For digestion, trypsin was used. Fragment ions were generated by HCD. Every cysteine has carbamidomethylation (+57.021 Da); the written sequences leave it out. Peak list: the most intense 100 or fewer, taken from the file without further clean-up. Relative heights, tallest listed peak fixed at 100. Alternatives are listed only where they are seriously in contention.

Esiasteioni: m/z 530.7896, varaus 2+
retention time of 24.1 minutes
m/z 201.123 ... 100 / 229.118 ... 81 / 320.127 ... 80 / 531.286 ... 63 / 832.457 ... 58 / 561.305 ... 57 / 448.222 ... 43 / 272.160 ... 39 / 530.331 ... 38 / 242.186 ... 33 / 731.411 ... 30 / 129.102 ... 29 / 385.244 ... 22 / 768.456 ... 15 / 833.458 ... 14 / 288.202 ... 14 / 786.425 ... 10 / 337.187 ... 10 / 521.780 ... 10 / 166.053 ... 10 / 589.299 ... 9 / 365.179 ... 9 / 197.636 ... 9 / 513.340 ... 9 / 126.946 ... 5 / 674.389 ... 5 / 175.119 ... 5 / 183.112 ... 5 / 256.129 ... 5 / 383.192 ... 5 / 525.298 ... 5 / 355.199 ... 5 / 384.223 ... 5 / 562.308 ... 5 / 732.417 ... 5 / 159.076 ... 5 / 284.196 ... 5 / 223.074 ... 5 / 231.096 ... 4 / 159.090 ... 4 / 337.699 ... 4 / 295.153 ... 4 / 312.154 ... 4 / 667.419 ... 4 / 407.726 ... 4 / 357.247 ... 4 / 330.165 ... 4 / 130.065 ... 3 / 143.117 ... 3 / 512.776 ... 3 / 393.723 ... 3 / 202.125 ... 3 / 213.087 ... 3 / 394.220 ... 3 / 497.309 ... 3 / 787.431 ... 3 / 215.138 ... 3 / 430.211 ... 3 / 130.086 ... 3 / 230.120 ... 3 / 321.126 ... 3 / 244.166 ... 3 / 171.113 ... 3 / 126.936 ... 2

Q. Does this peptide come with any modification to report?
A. Yes, specifically oxidation on M10.

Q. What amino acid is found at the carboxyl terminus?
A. Methionine (M).

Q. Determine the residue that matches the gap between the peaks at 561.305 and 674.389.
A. Delta = 113.084; match: leucine or isoleucine (L/I) (residue mass 113.084).

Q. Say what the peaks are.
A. 166.053 y1, 223.074 y2, 320.127 y3, 448.222 y4, 561.305 y5, 674.389 y6, 337.699 y6^2, 731.411 y7, 832.457 y8, 229.118 b2, 330.165 b3, 159.076 y2-64, 256.129 y3-64, 384.223 y4-64, 430.211 y4-18, 497.309 y5-64, 768.456 y8-64, 407.726 y8-18^2, 312.154 b3-18, 201.123 a2, 521.780 parent-18^2, 143.117 int. GI-28, 171.113 int. GI, 213.087 int. ET-18, 231.096 int. ET, 242.186 int. LK, 272.160 int. TGI, 284.196 int. GIL, 385.244 int. TGIL, 202.125 a2 M+1, 230.120 b2 M+1, 562.308 y5 M+1, 732.417 y7 M+1, 833.458 y8 M+1

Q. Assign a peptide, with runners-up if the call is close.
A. VETGILKPGM(+15.99), probability 0.99

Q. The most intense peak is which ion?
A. That's a2 at m/z 201.123, in other words the first 2 residues (VE), charge 1+, minus CO.